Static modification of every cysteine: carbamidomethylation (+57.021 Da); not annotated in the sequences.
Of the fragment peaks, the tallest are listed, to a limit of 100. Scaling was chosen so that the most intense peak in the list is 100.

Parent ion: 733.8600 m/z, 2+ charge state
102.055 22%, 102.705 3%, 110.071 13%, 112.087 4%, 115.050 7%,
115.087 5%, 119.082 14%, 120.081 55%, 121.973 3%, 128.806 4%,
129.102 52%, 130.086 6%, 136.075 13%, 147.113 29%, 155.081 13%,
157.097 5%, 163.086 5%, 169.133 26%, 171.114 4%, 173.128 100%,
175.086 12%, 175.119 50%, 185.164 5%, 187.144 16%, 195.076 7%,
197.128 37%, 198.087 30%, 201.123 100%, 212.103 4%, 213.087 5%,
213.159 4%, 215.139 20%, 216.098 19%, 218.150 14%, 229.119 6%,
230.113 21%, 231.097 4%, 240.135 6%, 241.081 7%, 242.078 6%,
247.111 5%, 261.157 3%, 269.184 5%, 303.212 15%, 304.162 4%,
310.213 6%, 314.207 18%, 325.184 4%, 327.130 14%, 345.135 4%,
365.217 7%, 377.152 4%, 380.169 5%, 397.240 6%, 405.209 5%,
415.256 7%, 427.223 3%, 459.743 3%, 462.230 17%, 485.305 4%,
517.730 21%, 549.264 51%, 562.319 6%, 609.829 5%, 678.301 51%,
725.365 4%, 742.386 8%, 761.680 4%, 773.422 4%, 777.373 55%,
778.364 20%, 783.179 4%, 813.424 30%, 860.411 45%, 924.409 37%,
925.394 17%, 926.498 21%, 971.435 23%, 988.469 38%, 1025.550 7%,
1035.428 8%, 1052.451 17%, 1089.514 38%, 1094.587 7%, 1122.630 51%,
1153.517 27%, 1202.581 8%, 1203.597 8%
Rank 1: SLLTQM(ox)VESGTER
Posterior probability: 99%
Molecular formula: C59H103N17O24S
Theoretical neutral mass: 1465.7083 Da
Cleavages seen: 11 of 12
Protein: Engulfment and cell motility protein 1 (ELMO1, Q92556)
Residues: 127-139
Observed mass: 1465.705 Da
What each peak is: {"102.055": "Imm-E", "112.087": "Imm-R-NH3", "173.128": "a2+", "175.119": "y1+", "187.144": "int. LT-CO", "197.128": "int. LT-H2O", "201.123": "b2+", "212.103": "int. TQ-H2O", "213.087": "int. TE-H2O", "215.139": "int. LT", "229.119": "int. VE", "230.113": "int. TQ", "231.097": "int. TE", "247.111": "int. M(ox)V", "304.162": "y2+", "314.207": "b3+", "377.152": "int. TQM(ox)", "397.240": "b4-H2O+", "405.209": "y3+", "415.256": "b4+", "462.230": "y4+", "517.730": "y9-H2O++", "549.264": "y5+", "678.301": "y6+", "777.373": "y7+", "860.411": "y8-CH4SO+", "924.409": "y8+", "988.469": "b9-NH3+", "1089.514": "y10-CH4SO+", "1153.517": "y10+"}

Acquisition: Sample organism: Homo sapiens. Sample details: material: lung tissue; clinical group: lung squamous cell carcinoma tumor; method: label-free LC-MS/MS, Q Exactive, basic reversed-phase fractionation; fraction: bRPLC fraction 04. Method used for fragmentation: HCD.